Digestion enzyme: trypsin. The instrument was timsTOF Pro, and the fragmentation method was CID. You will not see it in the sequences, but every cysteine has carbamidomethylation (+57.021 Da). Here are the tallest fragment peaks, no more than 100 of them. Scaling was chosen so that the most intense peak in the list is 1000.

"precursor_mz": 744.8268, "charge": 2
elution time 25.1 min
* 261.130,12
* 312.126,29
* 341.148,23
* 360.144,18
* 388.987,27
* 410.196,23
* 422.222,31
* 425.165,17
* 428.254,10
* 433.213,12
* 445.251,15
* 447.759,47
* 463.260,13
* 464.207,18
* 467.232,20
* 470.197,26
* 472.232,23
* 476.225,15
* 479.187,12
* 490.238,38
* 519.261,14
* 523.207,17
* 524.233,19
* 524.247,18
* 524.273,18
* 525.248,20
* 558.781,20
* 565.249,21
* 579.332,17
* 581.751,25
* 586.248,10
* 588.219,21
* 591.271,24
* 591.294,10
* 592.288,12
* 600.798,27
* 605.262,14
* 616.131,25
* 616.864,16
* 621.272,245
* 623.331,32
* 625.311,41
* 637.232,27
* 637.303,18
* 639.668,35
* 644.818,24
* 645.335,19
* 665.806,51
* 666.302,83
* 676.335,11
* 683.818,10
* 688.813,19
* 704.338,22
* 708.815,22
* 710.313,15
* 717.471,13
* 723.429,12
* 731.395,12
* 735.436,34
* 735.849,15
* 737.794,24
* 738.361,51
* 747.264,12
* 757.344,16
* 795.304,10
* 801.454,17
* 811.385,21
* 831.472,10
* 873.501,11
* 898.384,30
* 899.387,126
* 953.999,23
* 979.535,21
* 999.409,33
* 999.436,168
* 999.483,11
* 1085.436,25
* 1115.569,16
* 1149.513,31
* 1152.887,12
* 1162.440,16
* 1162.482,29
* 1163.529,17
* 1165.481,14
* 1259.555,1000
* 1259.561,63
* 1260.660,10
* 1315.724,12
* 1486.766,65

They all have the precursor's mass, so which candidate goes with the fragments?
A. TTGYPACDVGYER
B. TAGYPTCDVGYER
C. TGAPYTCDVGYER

Chosen: C (TGAPYTCDVGYER).

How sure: secure
Peak annotations: 433.213 [int(APYT)], 467.232 [y3], 472.232 [b5-H2O], 490.238 [b5], 524.247 [y4], 581.751 [y9++], 591.271 [b6], 621.272 [y10-H2O++], 623.331 [y5], 637.232 [int(PYTCD)], 665.806 [y11++], 666.302 [y11++ M+1], 738.361 [y6], 898.384 [y7], 999.409 [y8], 1162.482 [y9], 1259.555 [y10]